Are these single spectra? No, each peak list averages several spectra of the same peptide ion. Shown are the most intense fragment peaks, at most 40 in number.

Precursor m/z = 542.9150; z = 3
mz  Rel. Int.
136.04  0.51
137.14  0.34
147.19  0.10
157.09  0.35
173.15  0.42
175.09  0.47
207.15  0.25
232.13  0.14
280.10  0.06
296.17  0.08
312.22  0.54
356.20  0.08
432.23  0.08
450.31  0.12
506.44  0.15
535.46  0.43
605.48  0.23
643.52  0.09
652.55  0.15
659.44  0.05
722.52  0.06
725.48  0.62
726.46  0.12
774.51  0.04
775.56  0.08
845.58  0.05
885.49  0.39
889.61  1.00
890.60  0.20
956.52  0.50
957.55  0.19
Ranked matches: {"C[Carbamidomethyl]YFSIAC[Carbamidomethyl]YLHHR": "near certain"}
Formula: C73H103N21O18S2
Calculated mass: 1625.7231 Da
Explained intensity: 53%
Bond coverage: 7 of 11
Residues whose order the peaks leave open: C1-Y2, F3-S4, Y8-H10
Annotation: 136.04 imm Y, 175.09 y1, 296.17 a2 or y6+++, 312.22 y2, 432.23 y3-NH3, 535.46 y8++, 643.52 y10-H2O++, 652.55 y10++, 725.48 y5, 726.46 y5 isotope, 885.49 y6, 956.52 y7, 957.55 y7 isotope

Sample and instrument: This sample is of Zea mays origin. The method of fragmentation was HCD. Fragment tolerance: 0.5 m/z.